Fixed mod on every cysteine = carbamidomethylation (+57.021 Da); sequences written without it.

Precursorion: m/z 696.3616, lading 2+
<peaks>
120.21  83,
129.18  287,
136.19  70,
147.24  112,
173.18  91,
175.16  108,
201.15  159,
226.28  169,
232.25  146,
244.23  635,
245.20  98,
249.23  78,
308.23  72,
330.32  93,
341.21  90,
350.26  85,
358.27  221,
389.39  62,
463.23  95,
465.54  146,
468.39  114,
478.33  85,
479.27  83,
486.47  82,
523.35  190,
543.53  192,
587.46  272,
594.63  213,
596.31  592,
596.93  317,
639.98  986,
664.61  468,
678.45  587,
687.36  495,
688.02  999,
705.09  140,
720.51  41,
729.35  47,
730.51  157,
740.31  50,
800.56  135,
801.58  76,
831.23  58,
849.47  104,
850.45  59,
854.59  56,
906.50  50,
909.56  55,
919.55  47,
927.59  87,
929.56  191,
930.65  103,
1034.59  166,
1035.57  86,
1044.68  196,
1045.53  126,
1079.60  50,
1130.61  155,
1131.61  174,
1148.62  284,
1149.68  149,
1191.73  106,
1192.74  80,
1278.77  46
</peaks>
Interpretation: LSFDEKEGKNPK
Match confidence: 99%
Close rivals: none
PTMs: none | Formula: C61H98N16O21 | Precursor error: -0.4 ppm | Intensity explained: 62% | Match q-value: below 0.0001
Labelled peaks:
147.24  y1 +K
244.23  y2 +P
358.27  y3 +N
486.47  y4 +K
543.53  y5 +G
800.56  y7 +KE
929.56  y8 +E
465.54  y8++
1044.68  y9 +D
1191.73  y10 +F
596.31  y10++
1278.77  y11 +S
639.98  y11++
201.15  b2 +LS
463.23  b4 +FD
720.51  b6 +EK
849.47  b7 +E
906.50  b8 +G
1034.59  b9 +K
1148.62  b10 +N
129.18  y1-H2O
226.28  y2-H2O
341.21  y3-NH3
468.39  y4-H2O
587.46  y10-H2O++
330.32  b3-H2O
1130.61  b10-H2O
1131.61  b10-NH3
173.18  a2
687.36  precursor-H2O++
120.21  imm F
801.58  y7 isotope
850.45  b7 isotope
930.65  y8 isotope
1035.57  b9 isotope
1045.53  y9 isotope
1149.68  b10 isotope
1192.74  y10 isotope

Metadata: Taxon: Arabidopsis thaliana. Sample details: material: seedlings; time: 10 days old. Cleavage enzyme: trypsin. The instrument was Orbitrap Fusion. Fragment tolerance: 0.5 m/z.